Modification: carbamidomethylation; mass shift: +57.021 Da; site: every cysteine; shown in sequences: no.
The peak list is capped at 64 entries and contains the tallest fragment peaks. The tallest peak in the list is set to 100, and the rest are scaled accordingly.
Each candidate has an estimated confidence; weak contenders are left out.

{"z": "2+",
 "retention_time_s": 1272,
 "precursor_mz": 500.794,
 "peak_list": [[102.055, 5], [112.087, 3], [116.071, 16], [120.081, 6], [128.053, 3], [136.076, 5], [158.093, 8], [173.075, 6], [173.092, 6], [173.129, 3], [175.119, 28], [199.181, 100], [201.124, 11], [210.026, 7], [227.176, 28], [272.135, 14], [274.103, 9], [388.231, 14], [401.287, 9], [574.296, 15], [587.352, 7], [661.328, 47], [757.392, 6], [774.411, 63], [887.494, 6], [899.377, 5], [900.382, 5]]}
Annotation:
175.12: y1
388.23: y3
574.30: y5
661.33: y6
774.41: y7
887.49: y8
227.18: b2
158.09: y1-NH3
272.14: y2-NH3
757.39: y7-NH3
199.18: a2
173.13: internal LS-CO
201.12: internal LS
274.10: internal SGE
102.06: imm E
112.09: imm R-NH3
Proposed sequence: LILSGEVNR (98%)
Mods: none
Theoretical neutral mass: 999.5713 Da
Intensity explained: 82%

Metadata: The peptides come from proteins digested with trypsin. Spectrometer: Q Exactive.